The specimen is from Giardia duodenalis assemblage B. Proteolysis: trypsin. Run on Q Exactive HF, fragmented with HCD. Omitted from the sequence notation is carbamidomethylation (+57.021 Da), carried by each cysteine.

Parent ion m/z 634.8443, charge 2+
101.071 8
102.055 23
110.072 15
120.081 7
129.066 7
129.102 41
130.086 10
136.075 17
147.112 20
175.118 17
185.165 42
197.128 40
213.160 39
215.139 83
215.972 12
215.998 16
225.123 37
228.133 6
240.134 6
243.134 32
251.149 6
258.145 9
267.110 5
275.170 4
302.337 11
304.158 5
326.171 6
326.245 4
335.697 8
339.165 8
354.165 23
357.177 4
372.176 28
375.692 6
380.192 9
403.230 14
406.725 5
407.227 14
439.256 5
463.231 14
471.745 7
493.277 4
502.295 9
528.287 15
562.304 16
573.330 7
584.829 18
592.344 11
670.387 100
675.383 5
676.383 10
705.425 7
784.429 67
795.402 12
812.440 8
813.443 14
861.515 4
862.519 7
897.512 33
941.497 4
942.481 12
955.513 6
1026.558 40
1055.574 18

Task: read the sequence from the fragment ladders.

Precursor m/z 634.8443, charge 2+, neutral mass 1267.674 Da.

The y-ion series, read from the C-terminus, with a start of 19.018 (water plus a proton):
y1 175.118: +156.100 = R
y2 304.158: +129.040 = E
y3 403.230: +99.072 = V
y4 502.295: +99.065 = V
y5 573.330: +71.035 = A
y6 670.387: +97.057 = P
y7 784.429: +114.042 = N
y8 897.512: +113.083 = L/I
y9 1026.558: +129.046 = E
Final y -> MH+: 242.12 = a mass that would fit E + L/I, or K + N

The b series goes from the N-terminus, and its starting value is a proton (1.007):
b2 243.134: +242.127 = a mass that would fit E + L/I, or K + N
b3 372.176: +129.042 = E

Together the steps give [242.127 Da]ELNPAVVER, with each open stretch written as its mass. Each L may be isoleucine.

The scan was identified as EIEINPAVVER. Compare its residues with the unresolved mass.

Gap 242.127 -> EI (242.127)
Whole peptide: calculated 1267.677 Da, measured 1267.674.

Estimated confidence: high
Ion assignments: 175.118 -> y1, 304.158 -> y2, 403.230 -> y3, 502.295 -> y4, 573.330 -> y5, 670.387 -> y6, 335.697 -> y6++, 784.429 -> y7, 897.512 -> y8, 1026.558 -> y9, 243.134 -> b2, 372.176 -> b3, 225.123 -> b2-H2O, 354.165 -> b3-H2O, 102.055 -> a1, 215.139 -> a2, 228.133 -> int. IN, 339.165 -> int. EIN-H2O, 357.177 -> int. EIN
Likely also present: VLLEHIVGMQK [z=2] - 147.112 -> y1, 213.160 -> b2, 275.170 -> y2, 326.245 -> b3, 463.231 -> y4, 562.304 -> y5, 592.344 -> b5, 675.383 -> y6, 705.425 -> b6, 812.440 -> y7, 861.515 -> b8